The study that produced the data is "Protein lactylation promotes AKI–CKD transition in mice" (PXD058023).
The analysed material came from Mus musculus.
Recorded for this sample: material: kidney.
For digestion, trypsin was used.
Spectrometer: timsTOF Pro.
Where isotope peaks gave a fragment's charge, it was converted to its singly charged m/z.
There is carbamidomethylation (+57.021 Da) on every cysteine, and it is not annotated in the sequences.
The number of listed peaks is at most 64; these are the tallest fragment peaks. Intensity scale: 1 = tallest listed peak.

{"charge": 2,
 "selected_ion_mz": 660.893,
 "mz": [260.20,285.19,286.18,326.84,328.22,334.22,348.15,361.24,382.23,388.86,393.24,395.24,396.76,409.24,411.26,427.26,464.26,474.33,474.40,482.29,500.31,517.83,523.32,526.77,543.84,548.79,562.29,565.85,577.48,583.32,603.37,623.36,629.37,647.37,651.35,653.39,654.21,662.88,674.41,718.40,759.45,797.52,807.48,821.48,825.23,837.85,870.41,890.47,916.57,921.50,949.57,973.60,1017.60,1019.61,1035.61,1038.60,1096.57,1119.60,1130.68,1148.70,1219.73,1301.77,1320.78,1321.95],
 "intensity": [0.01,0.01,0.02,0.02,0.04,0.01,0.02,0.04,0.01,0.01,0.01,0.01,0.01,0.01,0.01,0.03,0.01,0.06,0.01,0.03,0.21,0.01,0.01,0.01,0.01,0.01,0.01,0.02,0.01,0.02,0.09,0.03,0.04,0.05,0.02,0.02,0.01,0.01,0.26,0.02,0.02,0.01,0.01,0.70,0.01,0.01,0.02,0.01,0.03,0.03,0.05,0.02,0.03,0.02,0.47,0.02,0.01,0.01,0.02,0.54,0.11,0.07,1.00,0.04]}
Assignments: y2 = 260.20, y3 = 361.24, y4 = 474.33, y5 = 603.37, y6 = 674.41, y7 = 821.48, y8 = 1035.61, y9 = 1148.70, y10 = 1219.73, b3 = 286.18, b4 = 500.31, b5 = 647.37, y8-H2O = 1017.60, y9-H2O = 1130.68, b4-H2O = 482.29, b5-H2O = 629.37, precursor = 1320.78, internal LK(hib) = 328.22, internal FAE = 348.15, internal K(hib)FAE = 562.29
Peptide call: TALK(hib)FAELTLK - 90%
Modifications: hydroxyisobutyrylation on K4
Elemental formula: C62H105N13O18
Explained intensity: 82%
Cleavages seen: 9 of 10
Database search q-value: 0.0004
Source protein: Cytosolic 10-formyltetrahydrofolate dehydrogenase (Aldh1l1, Q8R0Y6)
Position in protein: 605-615
Protein's organism: Mus musculus
Cleavage: one end was not made by the enzyme